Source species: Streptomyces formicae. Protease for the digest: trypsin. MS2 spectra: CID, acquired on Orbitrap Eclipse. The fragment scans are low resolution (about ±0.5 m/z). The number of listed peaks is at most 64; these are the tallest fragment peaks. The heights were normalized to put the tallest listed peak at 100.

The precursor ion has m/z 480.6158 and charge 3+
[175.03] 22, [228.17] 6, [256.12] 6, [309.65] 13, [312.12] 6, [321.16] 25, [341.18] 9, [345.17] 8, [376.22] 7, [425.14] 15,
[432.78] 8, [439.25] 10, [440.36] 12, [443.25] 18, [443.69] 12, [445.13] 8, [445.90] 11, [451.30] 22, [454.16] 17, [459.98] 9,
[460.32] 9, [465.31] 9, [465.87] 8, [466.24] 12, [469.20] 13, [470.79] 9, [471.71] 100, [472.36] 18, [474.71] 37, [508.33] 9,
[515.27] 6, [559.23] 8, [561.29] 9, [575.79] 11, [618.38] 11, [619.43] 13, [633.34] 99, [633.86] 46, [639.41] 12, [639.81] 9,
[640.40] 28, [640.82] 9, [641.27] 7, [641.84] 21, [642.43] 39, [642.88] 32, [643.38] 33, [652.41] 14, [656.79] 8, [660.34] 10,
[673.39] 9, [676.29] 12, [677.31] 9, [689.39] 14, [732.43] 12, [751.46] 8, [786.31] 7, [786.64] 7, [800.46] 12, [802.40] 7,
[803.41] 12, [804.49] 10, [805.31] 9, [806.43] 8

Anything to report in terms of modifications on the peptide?
The answer is yes: a TMTpro tag on the N-terminus.

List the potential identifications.
(tmtpro)-GAQGAVNILHR
Certainty: confident
Other possibilities: none close

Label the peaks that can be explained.
175.03 y1 +R; 312.12 y2 +H; 425.14 y3 +L; 652.41 y5 +NI; 751.46 y6 +V; 376.22 y6++; 440.36 y8++ +GA; 561.29 b3 +(tmtpro)-GAQ; 618.38 b4 +G; 689.39 b5 +A; 345.17 b5++; 508.33 b8++ +VNI; 633.34 b10++ +LH; 474.71 prec-H2O+++